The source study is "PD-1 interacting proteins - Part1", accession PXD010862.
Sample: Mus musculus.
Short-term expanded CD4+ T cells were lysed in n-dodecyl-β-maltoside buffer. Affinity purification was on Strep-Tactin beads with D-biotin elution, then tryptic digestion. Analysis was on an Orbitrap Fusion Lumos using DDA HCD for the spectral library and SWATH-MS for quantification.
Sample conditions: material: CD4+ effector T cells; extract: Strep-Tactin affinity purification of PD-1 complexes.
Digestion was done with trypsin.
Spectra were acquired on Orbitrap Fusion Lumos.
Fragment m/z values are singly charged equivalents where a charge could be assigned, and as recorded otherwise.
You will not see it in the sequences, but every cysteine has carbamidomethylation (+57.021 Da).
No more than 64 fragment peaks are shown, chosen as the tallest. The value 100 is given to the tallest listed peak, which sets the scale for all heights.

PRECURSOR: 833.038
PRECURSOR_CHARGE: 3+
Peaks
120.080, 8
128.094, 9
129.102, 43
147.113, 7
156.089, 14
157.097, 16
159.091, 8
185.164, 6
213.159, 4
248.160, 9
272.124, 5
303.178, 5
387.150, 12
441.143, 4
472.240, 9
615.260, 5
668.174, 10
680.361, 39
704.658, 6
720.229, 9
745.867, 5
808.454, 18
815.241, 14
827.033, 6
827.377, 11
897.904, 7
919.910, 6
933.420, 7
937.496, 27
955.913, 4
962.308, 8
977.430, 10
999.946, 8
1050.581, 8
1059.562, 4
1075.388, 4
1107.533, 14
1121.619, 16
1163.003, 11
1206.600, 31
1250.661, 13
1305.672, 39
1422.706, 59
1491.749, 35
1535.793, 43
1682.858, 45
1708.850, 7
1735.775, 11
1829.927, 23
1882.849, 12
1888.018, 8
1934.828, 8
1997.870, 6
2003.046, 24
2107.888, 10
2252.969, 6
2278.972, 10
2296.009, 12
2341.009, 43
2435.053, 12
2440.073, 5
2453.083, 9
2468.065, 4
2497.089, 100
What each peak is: 147.113: y1 +K, 248.160: y2 +T, 680.361: y6, 808.454: y7 +K, 937.496: y8 +E, 1050.581: y9 +I, 1121.619: y10 +A, 1250.661: y11 +E, 1422.706: y13 +GD, 1535.793: y14 +I, 1682.858: y15 +F, 1829.927: y16 +F, 1997.870: y17 +D[+52.9115], 2341.009: y20 +DDL, 2440.073: y21 +V, 157.097: b2 +GV, 272.124: b3 +D, 387.150: b4 +D, 668.174: b6 +LD[+52.9115], 815.241: b7 +F, 962.308: b8 +F, 1075.388: b9 +I, 129.102: a2, 827.033: precursor-H2O+++, 2497.089: precursor, 120.080: F immonium
Candidates:
1) GVDDLDFFIGDEAIEKPTYATK with an iron(III) ion in place of three protons (+52.911 Da) (unlocalised) (90%)